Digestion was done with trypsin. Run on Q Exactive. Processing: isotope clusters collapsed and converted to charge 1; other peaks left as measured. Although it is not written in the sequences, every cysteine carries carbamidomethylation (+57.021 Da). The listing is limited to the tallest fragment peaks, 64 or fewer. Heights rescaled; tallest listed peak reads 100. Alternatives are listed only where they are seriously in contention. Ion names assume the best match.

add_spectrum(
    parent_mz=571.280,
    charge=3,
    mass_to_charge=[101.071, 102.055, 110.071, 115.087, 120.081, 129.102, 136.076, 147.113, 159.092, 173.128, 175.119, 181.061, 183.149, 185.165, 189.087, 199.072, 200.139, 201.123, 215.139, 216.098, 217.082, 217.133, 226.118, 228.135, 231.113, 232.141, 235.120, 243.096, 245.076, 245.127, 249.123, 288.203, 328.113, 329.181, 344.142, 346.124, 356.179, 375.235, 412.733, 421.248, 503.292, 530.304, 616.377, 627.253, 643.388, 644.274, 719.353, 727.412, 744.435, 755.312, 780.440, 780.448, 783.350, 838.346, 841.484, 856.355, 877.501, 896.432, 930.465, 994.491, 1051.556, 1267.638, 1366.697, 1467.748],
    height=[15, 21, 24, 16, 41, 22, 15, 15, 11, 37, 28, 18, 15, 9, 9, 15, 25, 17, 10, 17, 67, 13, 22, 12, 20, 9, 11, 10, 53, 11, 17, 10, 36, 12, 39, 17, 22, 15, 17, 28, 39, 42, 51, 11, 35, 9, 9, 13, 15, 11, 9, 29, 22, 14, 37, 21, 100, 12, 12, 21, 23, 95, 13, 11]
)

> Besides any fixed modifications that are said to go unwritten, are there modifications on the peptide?
No, there is none to report.

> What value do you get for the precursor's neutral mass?
The calculation (m/z − 1.00728) × 3 returns 1710.818 Da.

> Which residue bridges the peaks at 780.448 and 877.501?
Here the gap is 97.053, a match for proline (P) with its residue mass of 97.053.

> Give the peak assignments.
| m/z | ion |
|---|---|
| 175.119 | y(1) +R |
| 232.141 | y(2) +G |
| 530.304 | y(5) +ANI |
| 643.388 | y(6) +I |
| 780.448 | y(7) +H |
| 877.501 | y(8) +P |
| 1051.556 | y(10) +SS |
| 1267.638 | y(12) +SE |
| 1366.697 | y(13) +V |
| 1467.748 | y(14) +T |
| 245.076 | b(2) +DE |
| 346.124 | b(3) +T |
| 328.113 | b(3)-H2O |
| 217.082 | a(2) |
| 102.055 | imm. E |
| 110.071 | imm. H |

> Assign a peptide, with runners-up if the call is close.
DETVSESSPHIANIGR
Chance of being right: 99%

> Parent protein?
F-actin-capping protein subunit beta (capzb, A0A8M3AUB3), residues 200 to 215.